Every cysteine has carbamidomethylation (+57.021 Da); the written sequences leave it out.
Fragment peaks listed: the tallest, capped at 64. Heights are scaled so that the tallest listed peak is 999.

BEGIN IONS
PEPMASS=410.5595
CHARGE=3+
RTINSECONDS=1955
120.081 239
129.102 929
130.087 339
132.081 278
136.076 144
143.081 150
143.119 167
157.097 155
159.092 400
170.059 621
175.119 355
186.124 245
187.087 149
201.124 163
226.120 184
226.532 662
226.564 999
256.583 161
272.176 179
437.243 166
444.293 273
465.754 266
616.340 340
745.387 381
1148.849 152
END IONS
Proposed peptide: WIGKEGDGLVR, 99%
Modifications: none | Chemical formula: C55H88N16O16 | Precursor mass error: +0.2 ppm | Explained intensity: 29% | Backbone bonds with an ion: 6 of 10 | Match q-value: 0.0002 | Source protein: phenylalanine--tRNA ligase (FOMPIDRAFT_1026494, S8DIW0) | Position in protein: 124-134
Ion assignments:
159.092 → W immonium
175.119 → y1
272.176 → a2
437.243 → y8++
444.293 → y4
465.754 → y9++
616.340 → y6
745.387 → y7

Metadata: The sample was taken from Fomitopsis pinicola. Shotgun proteomics compared the brown-rot fungus Fomitopsis pinicola grown in solid-state culture on pine wood under normoxia (air) and anoxia (nitrogen). The aim was to characterise the molecular changes, including wood-degrading enzymes, induced by each atmosphere. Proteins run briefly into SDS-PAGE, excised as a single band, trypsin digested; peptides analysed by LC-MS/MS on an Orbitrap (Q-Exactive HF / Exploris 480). Proteins were cut into peptides with trypsin. Measured on Orbitrap Exploris 480.